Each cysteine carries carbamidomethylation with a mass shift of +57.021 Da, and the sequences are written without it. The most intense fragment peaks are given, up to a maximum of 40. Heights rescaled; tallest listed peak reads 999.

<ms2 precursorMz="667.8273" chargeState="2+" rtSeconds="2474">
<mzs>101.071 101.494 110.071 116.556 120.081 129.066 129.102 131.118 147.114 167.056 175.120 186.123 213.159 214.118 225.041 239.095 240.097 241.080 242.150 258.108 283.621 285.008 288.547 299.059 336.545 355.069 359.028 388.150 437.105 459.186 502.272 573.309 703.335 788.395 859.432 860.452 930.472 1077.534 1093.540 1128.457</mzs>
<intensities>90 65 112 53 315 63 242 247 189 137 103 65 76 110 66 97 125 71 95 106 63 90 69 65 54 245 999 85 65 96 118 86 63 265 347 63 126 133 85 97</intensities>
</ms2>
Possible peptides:
  QEFAASQAAANAR, confident, 99%
Modifications: none | Chemical formula: C55H87N19O20 | Precursor error: +1.9 ppm | Explained intensity: 39% | Backbone bonds with an ion: 7 of 12 | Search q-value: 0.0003 | Organism: Taeniopygia guttata | Stretches of unproven order: Q1-E2, S6-Q7, A9-A12
Peak identities: 859.432 = y9, 120.081 = imm. F, 788.395 = y8, 1077.534 = y11, 930.472 = y10, 240.097 = b2-H2O, 502.272 = y5, 214.118 = int. AAA, 258.108 = b2, 175.120 = y1, 459.186 = b4-NH3, 101.071 = a1, 573.309 = y6, 388.150 = b3-NH3, 241.080 = b2-NH3

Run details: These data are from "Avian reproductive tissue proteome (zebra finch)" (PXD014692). Organism(s): Taeniopygia guttata. Recorded for this sample: run type: fraction series; extract: RIPA buffer protein extract, SDS-PAGE in-gel tryptic digest. Proteins were digested with trypsin. For these measurements the instrument was Q Exactive and fragmentation was done by HCD.